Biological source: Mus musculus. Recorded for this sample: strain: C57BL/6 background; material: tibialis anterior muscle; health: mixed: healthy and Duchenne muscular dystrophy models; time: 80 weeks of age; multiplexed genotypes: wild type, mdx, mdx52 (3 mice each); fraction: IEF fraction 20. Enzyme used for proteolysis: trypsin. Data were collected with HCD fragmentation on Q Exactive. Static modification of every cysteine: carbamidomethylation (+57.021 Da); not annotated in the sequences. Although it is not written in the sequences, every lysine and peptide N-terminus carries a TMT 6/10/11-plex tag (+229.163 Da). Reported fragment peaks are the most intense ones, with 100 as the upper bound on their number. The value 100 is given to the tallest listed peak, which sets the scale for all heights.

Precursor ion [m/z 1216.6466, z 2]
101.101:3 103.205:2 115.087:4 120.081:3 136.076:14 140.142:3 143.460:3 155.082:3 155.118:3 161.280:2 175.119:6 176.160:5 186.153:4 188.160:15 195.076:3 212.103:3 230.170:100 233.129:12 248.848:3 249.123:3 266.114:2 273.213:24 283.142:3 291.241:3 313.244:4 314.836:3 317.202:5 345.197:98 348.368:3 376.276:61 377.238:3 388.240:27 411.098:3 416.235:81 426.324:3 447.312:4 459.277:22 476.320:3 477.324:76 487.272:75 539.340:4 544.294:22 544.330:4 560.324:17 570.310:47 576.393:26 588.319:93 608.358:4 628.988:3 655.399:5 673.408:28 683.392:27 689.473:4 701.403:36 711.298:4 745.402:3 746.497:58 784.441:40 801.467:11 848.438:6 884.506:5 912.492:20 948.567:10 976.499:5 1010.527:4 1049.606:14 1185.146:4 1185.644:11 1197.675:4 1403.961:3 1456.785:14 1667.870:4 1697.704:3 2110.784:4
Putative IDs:
- DAATIM[Oxidation]QPYFTSN[Deamidated]GLVTK | almost certain, 98%
Mods: oxidation on M6 and deamidation on N13 | Matched intensity: 79% | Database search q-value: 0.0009 | Source protein: Cytoplasmic dynein 1 heavy chain 1 (Dync1h1, Q9JHU4) | Taxon: Mus musculus | Observed mass: 2431.279 Da
Labelled peaks:
- 230.170: intact tag
- 345.197: b1
- 588.319: b4
- 416.235: b2
- 477.324: y2
- 487.272: b3
- 376.276: y1
- 746.497: y5
- 570.310: b4-H2O
- 784.441: b6-CH4SO
- 701.403: b5
- 673.408: a5
- 683.392: b5-H2O
- 388.240: a2
- 576.393: y3
- 459.277: a3
- 560.324: a4
- 136.076: imm Y
- 1456.785: y11
- 1049.606: y8
- 848.438: b6
- 976.499: b7
- 317.202: a1
- 711.298: PYFTSN[Deamidated] internal
- 689.473: y4
- 120.081: imm F
- 249.123: FT internal